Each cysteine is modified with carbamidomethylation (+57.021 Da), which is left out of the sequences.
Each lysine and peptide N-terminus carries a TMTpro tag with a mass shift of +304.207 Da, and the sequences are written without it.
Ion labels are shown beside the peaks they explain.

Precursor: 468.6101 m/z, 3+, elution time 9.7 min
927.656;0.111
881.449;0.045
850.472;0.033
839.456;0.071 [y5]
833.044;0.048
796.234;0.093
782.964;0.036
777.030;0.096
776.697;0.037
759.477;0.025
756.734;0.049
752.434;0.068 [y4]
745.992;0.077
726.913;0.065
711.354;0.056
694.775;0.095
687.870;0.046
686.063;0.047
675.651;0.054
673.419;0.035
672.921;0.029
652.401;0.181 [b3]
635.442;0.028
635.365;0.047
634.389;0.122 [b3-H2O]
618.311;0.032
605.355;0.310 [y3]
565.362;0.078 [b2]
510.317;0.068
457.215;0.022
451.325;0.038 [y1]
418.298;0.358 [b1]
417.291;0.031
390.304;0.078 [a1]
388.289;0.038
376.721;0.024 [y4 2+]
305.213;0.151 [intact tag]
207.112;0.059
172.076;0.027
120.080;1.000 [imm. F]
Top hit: IFSFD[-18.0106]GK
Chance of being right: 90%
Next best: -
PTMs: dehydration on D5; Molecular formula: C55[13C]14H104N10[15N]4O16; Error: -1.5 ppm; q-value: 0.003; Species: Homo sapiens; Residues the ladder does not order: D5-G6

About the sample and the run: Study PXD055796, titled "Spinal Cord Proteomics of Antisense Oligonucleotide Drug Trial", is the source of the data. The sample was taken from Homo sapiens. Sample conditions: run type: fraction series; material: spinal cord tissue; extract: high-pH reversed-phase peptide fraction; fraction: 25. Protease for the digest: trypsin. Setup: Orbitrap Astral, HCD.